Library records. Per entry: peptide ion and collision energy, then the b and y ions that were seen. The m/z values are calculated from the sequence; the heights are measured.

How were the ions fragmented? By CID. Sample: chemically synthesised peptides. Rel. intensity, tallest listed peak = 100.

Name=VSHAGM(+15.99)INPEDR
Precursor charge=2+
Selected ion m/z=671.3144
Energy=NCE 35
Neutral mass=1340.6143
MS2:
290.146=11 = y2,324.167=18 = b3
395.204=16 = b4,413.697=13 = b8++
474.216=1 = y8++,509.735=1 = y9++
516.241=33 = y4,578.264=100 = y10++
599.261=20 = b6,621.780=16 = y11++
630.284=62 = y5,712.345=9 = b7
743.368=11 = y6,826.388=37 = b8
890.404=9 = y7,947.425=57 = y8
1018.462=32 = y9,1052.483=9 = b10
1155.521=1 = y10,1167.510=8 = b11

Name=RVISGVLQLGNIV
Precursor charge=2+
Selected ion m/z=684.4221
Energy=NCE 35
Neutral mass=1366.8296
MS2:
369.261=4 = b3,402.235=2 = y4
456.293=2 = b4,483.808=2 = b9++
512.319=2 = b10++,515.319=5 = y5
569.341=14 = b11++,612.383=17 = b6
625.883=100 = b12++,643.377=5 = y6
725.467=8 = b7,756.461=6 = y7
853.525=13 = b8,912.551=1 = y9
966.609=20 = b9,999.583=4 = y10
1023.631=3 = b10,1112.667=2 = y11
1137.674=6 = b11

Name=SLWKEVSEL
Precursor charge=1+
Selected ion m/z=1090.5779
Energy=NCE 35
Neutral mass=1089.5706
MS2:
387.203=9 = b3,515.298=6 = b4
576.288=3 = y5,644.340=35 = b5
704.383=18 = y6,743.409=81 = b6
830.441=33 = b7,890.462=22 = y7
959.483=100 = b8

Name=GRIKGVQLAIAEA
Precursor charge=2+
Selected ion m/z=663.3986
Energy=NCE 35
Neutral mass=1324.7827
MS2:
214.130=3 = b2,219.098=2 = y2
290.135=4 = y3,306.203=2 = b6++
327.214=4 = b3,370.232=4 = b7++
403.219=4 = y4,426.774=11 = b8++
455.309=16 = b4,462.293=35 = b9++
474.256=6 = y5,500.295=1 = y10++
512.330=3 = b5,518.835=74 = b10++
554.353=55 = b11++,556.837=3 = y11++
587.340=5 = y6,611.399=25 = b6
618.875=100 = b12++,634.888=7 = y12++
715.398=5 = y7,739.457=20 = b7
814.467=2 = y8,852.541=26 = b8
871.488=2 = y9,923.578=36 = b9
999.583=2 = y10,1036.663=23 = b10
1107.700=14 = b11,1112.667=1 = y11

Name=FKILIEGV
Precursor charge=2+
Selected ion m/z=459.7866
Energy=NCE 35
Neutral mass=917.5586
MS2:
175.108=27 = y2,276.171=69 = b2
304.150=39 = y3,372.736=2 = b6++
386.252=2 = y7++,389.255=17 = b3
401.247=12 = b7++,417.234=94 = y4
502.339=100 = b4,530.318=18 = y5
615.423=87 = b5,643.403=91 = y6
744.465=66 = b6,771.497=6 = y7
801.487=21 = b7

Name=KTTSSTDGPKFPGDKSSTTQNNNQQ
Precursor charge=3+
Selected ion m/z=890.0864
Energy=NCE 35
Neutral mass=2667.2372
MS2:
275.135=1 = y2,389.178=2 = y3
502.256=2 = b10++,503.221=2 = y4
505.262=1 = b5,575.791=15 = b11++
606.309=3 = b6,617.264=5 = y5
624.317=2 = b12++,652.828=4 = b13++
710.341=27 = b14++,711.316=21 = y13++
721.336=67 = b7,745.322=4 = y6
759.843=34 = y14++,774.389=16 = b15++
778.358=6 = b8,817.905=8 = b16++
833.377=11 = y15++,846.370=6 = y7
861.421=17 = b17++,875.411=5 = b9
897.424=2 = y16++,911.945=9 = b18++
945.951=4 = y17++,947.418=4 = y8
962.468=10 = b19++,974.461=100 = y18++
1003.505=12 = b10,1026.498=22 = b20++
1031.975=3 = y19++,1034.450=3 = y9
1082.499=3 = y20++,1083.519=24 = b21++
1121.482=6 = y10,1126.015=8 = y21++
1140.541=9 = b22++,1150.574=16 = b11
1169.531=7 = y22++,1197.562=35 = b23++
1220.055=24 = y23++,1249.577=19 = y11
1261.591=51 = b24++,1270.578=48 = y24++
1419.675=5 = b14,1421.625=2 = y13
1518.678=9 = y14,1665.746=1 = y15

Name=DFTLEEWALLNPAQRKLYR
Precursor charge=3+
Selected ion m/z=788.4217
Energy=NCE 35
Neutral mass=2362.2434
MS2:
263.103=3 = b2,364.150=6 = b3
477.234=1 = b4,516.309=9 = y8++
573.331=17 = y9++,606.277=2 = b5
629.873=15 = y10++,686.415=15 = y11++
721.933=20 = y12++,735.320=3 = b6
879.494=54 = y14++,921.399=3 = b7
944.015=100 = y15++,992.436=5 = b8
1000.557=58 = y16++,1051.081=87 = y17++
1105.520=3 = b9,1218.604=3 = b10

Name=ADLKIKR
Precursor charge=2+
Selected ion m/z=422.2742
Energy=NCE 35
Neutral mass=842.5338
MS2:
175.119=4 = y1,272.700=2 = y4++
303.214=3 = y2,329.242=100 = y5++
386.756=3 = y6++,416.298=10 = y3
541.334=2 = b5,544.393=5 = y4
657.477=1 = y5

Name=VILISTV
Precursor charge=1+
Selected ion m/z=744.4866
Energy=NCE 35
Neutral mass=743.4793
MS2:
213.160=4 = b2,219.134=2 = y2
306.166=2 = y3,326.244=48 = b3
419.250=16 = y4,439.328=68 = b4
526.360=43 = b5,532.334=25 = y5
627.408=100 = b6,645.418=10 = y6

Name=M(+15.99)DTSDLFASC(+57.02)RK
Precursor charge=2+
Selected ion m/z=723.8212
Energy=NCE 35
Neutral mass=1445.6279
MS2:
263.070=9 = b2,364.117=6 = b3
441.237=6 = y7++,463.245=9 = y3
542.266=6 = y9++,550.277=24 = y4
566.176=18 = b5,592.790=100 = y10++
621.314=36 = y5,650.304=3 = y11++
679.260=9 = b6,768.382=33 = y6
826.329=6 = b7,881.466=48 = y7
897.366=6 = b8,996.493=9 = y8
1083.525=12 = y9,1184.573=6 = y10

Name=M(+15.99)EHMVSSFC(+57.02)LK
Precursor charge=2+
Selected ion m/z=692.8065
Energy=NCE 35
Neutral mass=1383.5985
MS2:
260.197=5 = y2,277.085=5 = b2
322.630=2 = b5++,366.146=2 = b6++
371.184=7 = y6++,409.662=2 = b7++
414.144=13 = b3,420.228=6 = y3
483.196=18 = b8++,486.238=1 = y8++
545.185=23 = b4,554.768=100 = y9++
563.212=5 = b9++,567.296=7 = y4
619.754=7 = b10++,644.253=28 = b5
654.328=19 = y5,731.285=5 = b6
741.360=52 = y6,818.317=5 = b7
840.428=58 = y7,965.386=7 = b8
971.469=51 = y8,1108.528=20 = y9
1125.416=13 = b9,1237.570=2 = y10
1238.500=12 = b10

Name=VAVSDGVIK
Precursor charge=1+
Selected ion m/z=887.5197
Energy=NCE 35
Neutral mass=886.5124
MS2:
260.197=6 = y2,270.181=4 = b3
357.213=3 = b4,359.265=20 = y3
416.287=100 = y4,472.240=14 = b5
529.262=65 = b6,531.314=17 = y5
618.346=47 = y6,628.330=59 = b7
717.414=31 = y7,741.414=37 = b8
788.451=6 = y8

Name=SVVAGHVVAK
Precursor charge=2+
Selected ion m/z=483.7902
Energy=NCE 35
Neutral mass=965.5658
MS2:
147.113=1 = y1,187.108=20 = b2
218.150=5 = y2,286.176=20 = b3
305.687=3 = y6++,317.218=6 = y3
341.206=8 = y7++,357.213=7 = b4
390.740=100 = y8++,414.235=1 = b5
416.287=5 = y4,440.274=4 = y9++
551.294=3 = b6,553.346=9 = y5
610.367=54 = y6,650.362=7 = b7
681.404=66 = y7,749.430=10 = b8
780.473=50 = y8,820.468=9 = b9